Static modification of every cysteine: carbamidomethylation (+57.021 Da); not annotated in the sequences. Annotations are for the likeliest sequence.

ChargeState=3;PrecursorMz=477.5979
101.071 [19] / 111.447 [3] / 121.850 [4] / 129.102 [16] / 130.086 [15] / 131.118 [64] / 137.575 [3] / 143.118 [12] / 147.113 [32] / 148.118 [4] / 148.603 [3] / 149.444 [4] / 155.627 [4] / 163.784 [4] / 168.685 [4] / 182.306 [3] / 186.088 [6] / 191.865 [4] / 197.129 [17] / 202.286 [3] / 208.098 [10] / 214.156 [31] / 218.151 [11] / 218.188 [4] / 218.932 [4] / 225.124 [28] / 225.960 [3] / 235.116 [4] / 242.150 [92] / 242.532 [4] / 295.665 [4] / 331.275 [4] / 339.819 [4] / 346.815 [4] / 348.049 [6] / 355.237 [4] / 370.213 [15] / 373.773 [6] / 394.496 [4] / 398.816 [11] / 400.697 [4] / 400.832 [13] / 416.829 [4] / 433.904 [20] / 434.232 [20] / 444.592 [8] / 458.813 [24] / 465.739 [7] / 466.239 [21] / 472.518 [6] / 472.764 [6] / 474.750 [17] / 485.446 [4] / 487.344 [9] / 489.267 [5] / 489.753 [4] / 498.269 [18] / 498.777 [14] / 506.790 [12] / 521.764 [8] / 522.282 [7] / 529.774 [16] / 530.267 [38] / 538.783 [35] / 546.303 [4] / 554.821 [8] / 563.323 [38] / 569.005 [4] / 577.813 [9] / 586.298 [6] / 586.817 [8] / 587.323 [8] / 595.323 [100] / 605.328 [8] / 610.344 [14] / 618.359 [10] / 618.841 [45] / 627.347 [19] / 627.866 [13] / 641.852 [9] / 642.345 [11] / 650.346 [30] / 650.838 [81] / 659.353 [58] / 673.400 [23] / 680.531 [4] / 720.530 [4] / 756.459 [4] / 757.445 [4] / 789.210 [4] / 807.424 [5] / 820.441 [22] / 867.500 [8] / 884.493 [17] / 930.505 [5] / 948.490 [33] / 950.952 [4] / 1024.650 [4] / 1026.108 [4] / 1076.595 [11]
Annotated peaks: y1 +K (147.113), y2 +A (218.151), y4 +RL (487.344), y6 +GE (673.400), y7 +M[Oxidation] (820.441), y8 +Q (948.490), y8^2+ (474.750), y9^2+ +Q (538.783), y10^2+ +L (595.323), y11^2+ +Q (659.353), b2 +IQ (242.150), b3 +L (355.237), y1-18 (129.102), y1-17 (130.086), y8-64 (884.493), y8-18^2+ (465.739), y8-17^2+ (466.239), y9-18^2+ (529.774), y9-17^2+ (530.267), y10-64^2+ (563.323), y10-17^2+ (586.817), y11-18^2+ (650.346), y11-17^2+ (650.838), b2-17 (225.124), a2 (214.156), int. QLQQ (498.269), imm Q (101.071), y1 isotope (148.118), y10-17^2+ isotope (587.323)
Peptide candidates: {"IQLQQM[Oxidation]GERLAK": "99%"}
PTMs: oxidation on M6; Explained intensity: 58%; Backbone bonds with an ion: 9 of 11; Protein match: Nesprin-1 (SYNE1, Q8NF91); Location: 7834-7845; Organism: Homo sapiens; Precursor neutral mass: 1429.772 Da

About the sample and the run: Taxonomy: Homo sapiens. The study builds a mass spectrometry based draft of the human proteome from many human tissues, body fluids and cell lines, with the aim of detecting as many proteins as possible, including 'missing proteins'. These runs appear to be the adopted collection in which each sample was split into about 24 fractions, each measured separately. The protease used was trypsin. The experiment used HCD for fragmentation.